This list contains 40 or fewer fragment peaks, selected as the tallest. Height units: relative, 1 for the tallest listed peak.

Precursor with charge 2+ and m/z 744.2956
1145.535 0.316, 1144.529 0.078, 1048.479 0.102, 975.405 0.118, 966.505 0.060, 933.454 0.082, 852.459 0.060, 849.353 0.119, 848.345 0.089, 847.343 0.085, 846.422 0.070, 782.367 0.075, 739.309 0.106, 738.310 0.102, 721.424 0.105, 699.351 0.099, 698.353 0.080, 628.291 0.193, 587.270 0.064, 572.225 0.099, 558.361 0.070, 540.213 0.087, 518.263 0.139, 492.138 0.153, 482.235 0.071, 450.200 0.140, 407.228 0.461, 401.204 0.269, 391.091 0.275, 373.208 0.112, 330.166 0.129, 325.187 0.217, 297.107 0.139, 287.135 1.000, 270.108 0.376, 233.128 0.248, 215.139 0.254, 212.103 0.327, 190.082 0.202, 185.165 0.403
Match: LTDAIDATC[Carbamidomethyl]DDYD, medium
Neutral mass: 1486.577 Da
Matched peaks:
- 215.14: b2
- 297.11: y2
- 330.17: b3
- 373.21: a4
- 401.20: b4

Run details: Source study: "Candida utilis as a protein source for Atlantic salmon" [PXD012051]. Sample species: Salmo salar. The sample: material: blood plasma. The digesting enzyme was trypsin. Tandem mass spectra were obtained on Q Exactive.